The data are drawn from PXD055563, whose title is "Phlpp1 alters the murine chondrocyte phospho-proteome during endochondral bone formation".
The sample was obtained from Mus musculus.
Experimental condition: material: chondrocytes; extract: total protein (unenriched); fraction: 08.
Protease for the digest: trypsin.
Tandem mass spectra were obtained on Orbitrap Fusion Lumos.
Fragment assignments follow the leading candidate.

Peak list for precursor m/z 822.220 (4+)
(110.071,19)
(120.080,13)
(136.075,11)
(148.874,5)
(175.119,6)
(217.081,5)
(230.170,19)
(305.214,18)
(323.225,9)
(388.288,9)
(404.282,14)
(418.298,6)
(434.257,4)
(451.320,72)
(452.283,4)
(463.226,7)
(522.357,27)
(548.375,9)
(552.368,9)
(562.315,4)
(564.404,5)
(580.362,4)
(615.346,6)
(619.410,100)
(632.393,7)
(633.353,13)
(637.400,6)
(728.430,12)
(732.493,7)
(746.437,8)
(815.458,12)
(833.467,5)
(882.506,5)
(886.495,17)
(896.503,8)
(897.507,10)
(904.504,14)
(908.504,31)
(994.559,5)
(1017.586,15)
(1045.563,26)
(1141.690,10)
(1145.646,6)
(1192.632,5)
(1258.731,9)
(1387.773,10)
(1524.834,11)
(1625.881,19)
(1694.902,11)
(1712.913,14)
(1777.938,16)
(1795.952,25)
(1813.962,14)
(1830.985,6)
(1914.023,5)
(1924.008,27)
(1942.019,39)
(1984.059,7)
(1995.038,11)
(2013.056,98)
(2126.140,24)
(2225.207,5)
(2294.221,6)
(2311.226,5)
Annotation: 451.320 (y1) | 522.357 (y2) | 619.410 (y3) | 732.493 (y4) | 637.400 (y9^2) | 434.257 (b1) | 562.315 (b2) | 633.353 (b3) | 746.437 (b4) | 833.467 (b5) | 904.504 (b6) | 1017.586 (b7) | 1145.646 (b8) | 1258.731 (b9) | 1387.773 (b10) | 1524.834 (b11) | 1625.881 (b12) | 1712.913 (b13) | 1813.962 (b14) | 1942.019 (b15) | 2013.056 (b16) | 2126.140 (b17) | 2225.207 (b18) | 615.346 (b3-H2O) | 728.430 (b4-H2O) | 815.458 (b5-H2O) | 886.495 (b6-H2O) | 1694.902 (b13-H2O) | 1795.952 (b14-H2O) | 1924.008 (b15-H2O) | 1995.038 (b16-H2O) | 2294.221 (b19-H2O) | 1914.023 (a15) | 217.081 (int(SE)) | 110.071 (H immonium) | 305.214 (intact tag)
Call: (tmtpro)-EQALSALQLEHTSTQALVSELLPAK(tmtpro) (99%)
Molecular formula: C133[13C]14H247N33[15N]4O46
Monoisotopic mass: 3284.8477 Da
Share of listed intensity explained: 72%
Backbone bonds with an ion: 22 of 24
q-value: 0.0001
Stretches of unproven order: S19-L21